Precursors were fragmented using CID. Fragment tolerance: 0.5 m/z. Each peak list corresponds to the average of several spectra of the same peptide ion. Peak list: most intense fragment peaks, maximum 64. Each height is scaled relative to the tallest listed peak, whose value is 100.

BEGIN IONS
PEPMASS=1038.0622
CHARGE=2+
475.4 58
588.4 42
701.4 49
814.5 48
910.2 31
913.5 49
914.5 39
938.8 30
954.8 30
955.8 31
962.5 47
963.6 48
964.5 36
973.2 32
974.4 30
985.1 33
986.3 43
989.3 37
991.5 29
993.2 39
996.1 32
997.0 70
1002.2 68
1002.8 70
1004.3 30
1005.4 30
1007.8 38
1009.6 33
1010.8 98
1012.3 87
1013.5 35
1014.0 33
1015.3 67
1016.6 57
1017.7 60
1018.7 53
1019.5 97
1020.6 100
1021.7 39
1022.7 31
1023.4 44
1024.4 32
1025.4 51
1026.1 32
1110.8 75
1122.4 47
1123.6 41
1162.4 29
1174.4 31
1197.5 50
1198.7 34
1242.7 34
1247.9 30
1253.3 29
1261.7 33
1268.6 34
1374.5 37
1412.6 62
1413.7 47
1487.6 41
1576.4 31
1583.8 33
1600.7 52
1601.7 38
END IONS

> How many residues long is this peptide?
Residue count: 19.

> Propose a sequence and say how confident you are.
AWELYGSANAVVLLIAQEK
Estimated confidence: 99%

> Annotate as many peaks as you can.
y5 588.4, y6 701.4, y7 814.5, y8 913.5, y9 1012.3, b11 1162.4, y11 1197.5, y11 M+1 1198.7, b12 1261.7, y12 1268.6, b13 1374.5, y14 1412.6, y14 M+1 1413.7, b14 1487.6, b15 1600.7, b15 M+1 1601.7

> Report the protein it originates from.
Glutathione synthetase (Gss, P46413), residues 195 to 213.

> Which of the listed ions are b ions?
b11, b12, b13, b14 and b15.

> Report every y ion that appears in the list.
y5, y6, y7, y8, y9, y11, y12 and y14.